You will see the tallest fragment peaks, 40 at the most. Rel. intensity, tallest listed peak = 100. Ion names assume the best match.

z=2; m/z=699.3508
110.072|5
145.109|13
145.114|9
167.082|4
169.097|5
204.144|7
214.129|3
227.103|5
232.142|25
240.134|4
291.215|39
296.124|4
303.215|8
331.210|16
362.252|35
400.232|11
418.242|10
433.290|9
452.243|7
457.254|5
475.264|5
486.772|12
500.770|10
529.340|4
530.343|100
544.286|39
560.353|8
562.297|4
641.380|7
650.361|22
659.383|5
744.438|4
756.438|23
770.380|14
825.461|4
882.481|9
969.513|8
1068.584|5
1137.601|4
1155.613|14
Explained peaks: 291.215: y1 +K[+144.1021], 362.252: y2 +A, 433.290: y3 +A, 530.343: y4 +P, 659.383: y5 +E, 756.438: y6 +P, 232.142: b1 +[+144.1021]-S, 331.210: b2 +V, 418.242: b3 +S, 475.264: b4 +G, 641.380: y5-H2O, 825.461: y7-H3PO4, 882.481: y8-H3PO4, 969.513: y9-H3PO4, 1068.584: y10-H3PO4, 400.232: b3-H2O, 457.254: b4-H2O, 544.286: b5-H3PO4, 770.380: b7-H3PO4, 204.144: a1, 303.215: a2, 650.361: p-H3PO4++, 169.097: internal PA, 227.103: internal PE, 240.134: internal PAA, 145.109: tag ion
Match: [+144.1021]-SVSGS[+79.9663]PEPAAK[+144.1021] [near certain]
Formula: C51[13C]6H97N14[15N]2O22P
Theoretical neutral mass: 1396.6843 Da
Share of listed intensity explained: 83%
Cleavages seen: 10 of 10
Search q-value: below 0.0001
Protein match: Serine/arginine repetitive matrix protein 1 (Srrm1, Q52KI8)
Protein positions: 793-803
Measured neutral mass: 1396.687 Da
Residues the ladder does not order: none

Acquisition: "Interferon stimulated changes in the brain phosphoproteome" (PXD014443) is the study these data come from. The sample was prepared from Mus musculus. Urea/thiourea lysis, reduction/alkylation, trypsin digestion, 4-plex iTRAQ labelling, phosphopeptide enrichment into single, multi and non-phosphorylated pools, offline HILIC fractionation (10 fractions), DDA on Q Exactive Plus. Conditions of this sample: material: primary astrocytes; extract: singly phosphorylated peptides; fraction: 2. Peptides were generated by digestion with trypsin.